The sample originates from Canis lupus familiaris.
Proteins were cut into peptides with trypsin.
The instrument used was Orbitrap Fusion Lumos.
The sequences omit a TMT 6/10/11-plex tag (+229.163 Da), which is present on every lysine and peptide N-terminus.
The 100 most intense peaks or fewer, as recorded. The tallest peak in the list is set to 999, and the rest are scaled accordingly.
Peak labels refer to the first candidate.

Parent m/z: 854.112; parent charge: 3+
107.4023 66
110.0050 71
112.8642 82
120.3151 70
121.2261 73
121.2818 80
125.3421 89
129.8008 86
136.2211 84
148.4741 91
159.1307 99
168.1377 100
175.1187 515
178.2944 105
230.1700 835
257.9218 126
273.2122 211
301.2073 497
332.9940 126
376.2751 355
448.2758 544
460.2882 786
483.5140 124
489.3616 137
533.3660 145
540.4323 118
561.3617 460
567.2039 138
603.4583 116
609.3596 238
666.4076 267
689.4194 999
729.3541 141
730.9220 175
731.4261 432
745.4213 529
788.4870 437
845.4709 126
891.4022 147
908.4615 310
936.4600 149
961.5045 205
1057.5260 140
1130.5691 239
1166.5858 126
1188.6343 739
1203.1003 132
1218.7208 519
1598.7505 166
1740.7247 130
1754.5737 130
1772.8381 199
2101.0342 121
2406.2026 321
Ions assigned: 689.4194 (b4) | 230.1700 (intact tag) | 460.2882 (y4) | 1188.6343 (y11) | 448.2758 (b2) | 745.4213 (y7) | 175.1187 (y1) | 301.2073 (b1) | 561.3617 (b3) | 788.4870 (b5) | 908.4615 (b14^2) | 1130.5691 (y20^2) | 273.2122 (a1) | 961.5045 (y9) | 1772.8381 (y16) | 936.4600 (y17^2) | 533.3660 (a3) | 2101.0342 (b17)
Matches:
1) AFIQVPQDEDARTDAVDSVVR: 0.99
Modified residues: only the fixed ones
Formula: C107[13C]4H179N30[15N]O38
Measured neutral mass: 2559.314 Da
Cleavage: one end was not made by the enzyme
Stretches of unproven order: P6-D10, A11-R12, T13-D14, A15-D17, S18-V20